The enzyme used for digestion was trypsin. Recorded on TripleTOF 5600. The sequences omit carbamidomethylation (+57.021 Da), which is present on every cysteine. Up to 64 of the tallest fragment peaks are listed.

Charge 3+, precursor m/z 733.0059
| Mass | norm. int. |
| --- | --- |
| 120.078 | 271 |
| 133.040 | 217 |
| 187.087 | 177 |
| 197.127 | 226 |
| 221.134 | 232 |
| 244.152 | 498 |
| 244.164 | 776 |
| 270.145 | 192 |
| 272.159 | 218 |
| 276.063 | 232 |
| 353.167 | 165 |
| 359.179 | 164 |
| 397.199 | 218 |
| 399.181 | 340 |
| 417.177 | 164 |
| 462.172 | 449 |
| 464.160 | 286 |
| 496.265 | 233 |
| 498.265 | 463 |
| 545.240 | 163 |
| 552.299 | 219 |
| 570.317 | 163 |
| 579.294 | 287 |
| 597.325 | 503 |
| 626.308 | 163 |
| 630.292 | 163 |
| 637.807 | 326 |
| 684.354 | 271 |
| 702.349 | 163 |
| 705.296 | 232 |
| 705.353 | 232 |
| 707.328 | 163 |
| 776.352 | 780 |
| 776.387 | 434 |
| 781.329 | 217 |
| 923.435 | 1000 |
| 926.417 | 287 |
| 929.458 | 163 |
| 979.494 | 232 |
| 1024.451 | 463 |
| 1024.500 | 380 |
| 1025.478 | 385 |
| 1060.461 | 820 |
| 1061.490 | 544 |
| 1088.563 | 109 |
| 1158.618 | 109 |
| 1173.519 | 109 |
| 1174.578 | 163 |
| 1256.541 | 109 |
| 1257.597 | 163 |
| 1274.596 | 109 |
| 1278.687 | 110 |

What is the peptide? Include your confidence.
TPAEVVSTCDITFACVSDPK - fairly high

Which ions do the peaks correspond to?
120.078 imm(F)
244.164 y2
270.145 b3
353.167 y6^2
399.181 b4
498.265 b5
597.325 b6
684.354 b7
776.352 y7
923.435 y8
1060.461 b10
1274.596 b12